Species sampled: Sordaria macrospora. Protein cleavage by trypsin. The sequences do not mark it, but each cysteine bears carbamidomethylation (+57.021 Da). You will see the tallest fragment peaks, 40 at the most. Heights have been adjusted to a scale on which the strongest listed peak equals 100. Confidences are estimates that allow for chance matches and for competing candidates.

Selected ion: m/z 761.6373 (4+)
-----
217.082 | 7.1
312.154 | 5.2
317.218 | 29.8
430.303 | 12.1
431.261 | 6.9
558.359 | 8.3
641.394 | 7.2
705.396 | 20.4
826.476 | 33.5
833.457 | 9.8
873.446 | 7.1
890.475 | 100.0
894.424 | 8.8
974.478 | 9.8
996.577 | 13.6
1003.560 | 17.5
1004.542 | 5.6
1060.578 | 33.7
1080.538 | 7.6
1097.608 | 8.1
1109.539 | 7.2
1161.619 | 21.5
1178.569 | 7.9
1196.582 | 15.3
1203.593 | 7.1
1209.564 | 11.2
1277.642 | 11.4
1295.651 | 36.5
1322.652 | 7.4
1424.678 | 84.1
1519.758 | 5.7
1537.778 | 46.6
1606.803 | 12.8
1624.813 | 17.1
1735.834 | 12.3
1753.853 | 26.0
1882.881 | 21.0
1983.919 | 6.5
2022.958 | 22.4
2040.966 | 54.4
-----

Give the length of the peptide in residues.
The peptide is 28 residues long.

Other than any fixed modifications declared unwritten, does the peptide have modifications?
Yes, the peptide bears oxidation on M23.

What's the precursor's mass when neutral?
3042.520 Da, which is the difference m/z − 1.00728 multiplied by 4.

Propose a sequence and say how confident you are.
#1 SKPRPEGLEDSVELSEETGLGQM[Oxidation]QLGLK | 99%

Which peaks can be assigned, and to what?
317.218 y3
430.303 y4
558.359 y5
705.396 y6
833.457 y7
890.475 y8
1003.560 y9
1060.578 y10
1161.619 y11
1109.539 b10
1196.582 b11
1295.651 b12
1424.678 b13
1537.778 b14
1624.813 b15
1753.853 b16
1882.881 b17
1983.919 b18
2040.966 b19
641.394 y6-CH4SO
826.476 y8-CH4SO
873.446 y8-NH3
996.577 y10-CH4SO
1178.569 b11-H2O
1277.642 b12-H2O
1519.758 b14-H2O
1606.803 b15-H2O
1735.834 b16-H2O
2022.958 b19-H2O
217.082 int SE

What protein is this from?
TOM70 protein (SMACR_07824, A0A8S8ZQ78), residues 282 to 309.

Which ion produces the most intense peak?
What appears at m/z 890.475 is y8, namely the last 8 residues (GQMQLGLK), charge 1+.